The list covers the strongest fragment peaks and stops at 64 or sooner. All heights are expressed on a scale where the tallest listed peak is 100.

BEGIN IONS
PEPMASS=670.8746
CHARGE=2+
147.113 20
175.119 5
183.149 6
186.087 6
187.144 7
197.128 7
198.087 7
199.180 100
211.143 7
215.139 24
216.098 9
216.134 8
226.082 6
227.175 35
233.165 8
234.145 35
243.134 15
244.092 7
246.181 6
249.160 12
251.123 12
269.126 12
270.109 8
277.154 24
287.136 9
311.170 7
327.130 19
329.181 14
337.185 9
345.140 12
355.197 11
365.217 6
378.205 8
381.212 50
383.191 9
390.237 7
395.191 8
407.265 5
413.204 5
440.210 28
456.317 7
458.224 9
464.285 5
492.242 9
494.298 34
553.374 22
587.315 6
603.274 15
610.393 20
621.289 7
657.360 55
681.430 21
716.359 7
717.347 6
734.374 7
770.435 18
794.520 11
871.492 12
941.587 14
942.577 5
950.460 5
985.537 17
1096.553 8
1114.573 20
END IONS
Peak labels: y(1) +K (147.113) | y(2) +S (234.145) | y(3) +F (381.212) | y(4) +L (494.298) | y(5) +Y (657.360) | y(5)^2 (329.181) | y(6) +I (770.435) | y(7) +T (871.492) | y(8) +N (985.537) | y(9) +E (1114.573) | b(2) +IL (227.175) | y(2)-H2O (216.134) | y(9)-H2O (1096.553) | a(2) (199.180) | TI-CO internal (187.144) | TI-H2O internal (197.128) | NT-H2O internal (198.087) | TI internal (215.139) | NT internal (216.098) | EN-H2O internal (226.082) | LE internal (243.134) | EN internal (244.092) | IY-CO internal (249.160) | IY internal (277.154) | ENT-H2O internal (327.130) | ENT internal (345.140) | TIY internal (378.205) | IYL internal (390.237) | LENT internal (458.224) | NTIY internal (492.242)
Peptide call: ILENTIYLFSK
Probability: 0.99
Mods: none
Theoretical neutral mass: 1339.7388 Da
Precursor error: -3.1 ppm
Explained intensity: 65%
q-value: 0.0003
Protein: Methylcrotonoyl-CoA carboxylase subunit alpha, mitochondrial (MCCC1, Q96RQ3)
Protein positions: 613-623
Neutral mass: 1339.735 Da
Residues whose order the peaks leave open: none

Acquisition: Sample species: Homo sapiens. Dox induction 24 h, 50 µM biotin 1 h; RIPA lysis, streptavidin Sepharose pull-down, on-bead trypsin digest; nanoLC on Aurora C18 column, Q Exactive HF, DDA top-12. The sample: material: cells; extract: streptavidin pull-down of biotinylated proteins. Protease: trypsin. Instrument used: Q Exactive HF. Peaks come from MaxQuant's processed lists, in which most multiply charged fragments are given as 1+.